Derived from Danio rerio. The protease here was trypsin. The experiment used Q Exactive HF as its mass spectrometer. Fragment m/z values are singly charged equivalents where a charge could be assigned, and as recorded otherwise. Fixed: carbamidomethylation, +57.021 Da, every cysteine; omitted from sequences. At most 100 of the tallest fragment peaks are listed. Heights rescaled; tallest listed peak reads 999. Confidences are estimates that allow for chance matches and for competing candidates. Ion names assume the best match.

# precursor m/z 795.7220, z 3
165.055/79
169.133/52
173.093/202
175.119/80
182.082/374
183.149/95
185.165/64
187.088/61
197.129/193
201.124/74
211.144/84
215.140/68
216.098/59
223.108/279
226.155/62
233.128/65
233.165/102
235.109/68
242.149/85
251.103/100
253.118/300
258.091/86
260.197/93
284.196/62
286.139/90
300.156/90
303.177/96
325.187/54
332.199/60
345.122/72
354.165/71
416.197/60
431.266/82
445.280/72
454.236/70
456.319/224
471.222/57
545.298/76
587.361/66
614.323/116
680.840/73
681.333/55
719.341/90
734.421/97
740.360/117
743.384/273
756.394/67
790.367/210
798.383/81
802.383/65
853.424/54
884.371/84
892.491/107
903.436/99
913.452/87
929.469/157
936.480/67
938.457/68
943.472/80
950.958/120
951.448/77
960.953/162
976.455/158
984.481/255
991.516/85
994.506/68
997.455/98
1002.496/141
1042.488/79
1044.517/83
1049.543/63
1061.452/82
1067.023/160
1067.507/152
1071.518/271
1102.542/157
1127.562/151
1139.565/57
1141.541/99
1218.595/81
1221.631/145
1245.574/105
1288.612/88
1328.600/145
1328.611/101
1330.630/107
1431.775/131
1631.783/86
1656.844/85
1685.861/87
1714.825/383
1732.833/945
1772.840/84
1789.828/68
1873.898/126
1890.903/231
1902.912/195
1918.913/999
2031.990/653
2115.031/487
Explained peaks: 182.082 [y1+ +Y]; 253.118 [y2+ +A]; 354.165 [y3+ +T]; 950.958 [y16++]; 226.155 [b2+ +KP]; 719.341 [b7+]; 790.367 [b8+ +A]; 976.455 [b9+ +W]; 680.840 [b12++ +IDR]; 1631.783 [b15+ +PSS]; 1732.833 [b16+ +T]; 1918.913 [b17+ +W]; 2031.990 [b18+ +L]; 1067.023 [b19++ +T]; 1102.542 [b20++ +A]; 235.109 [y2-H2O+]; 1071.518 [b10-H2O+]; 1714.825 [b16-H2O+]; 951.448 [b17-NH3++]; 2115.031 [b19-H2O+]; 1890.903 [a17+]; 173.093 [int(TA)]; 197.129 [int(LT-H2O)]; 215.140 [int(LT)]; 223.108 [int(SY-CO)]; 251.103 [int(SY)]
Possible sequences:
1. KPDGSYAAWIDRPSSTWLTAY (0.99)
Modified residues: none
Calculated monoisotopic mass: 2384.1437 Da
Backbone bonds with an ion: 12 of 20
Source protein: Complement C3a.1 precursor (c3a.1, A0A8M1P7C1)
Position in protein: 1044-1064
Residues the ladder does not order: K1-P2, D3-S5, Y6-A7, I10-R12, P13-S15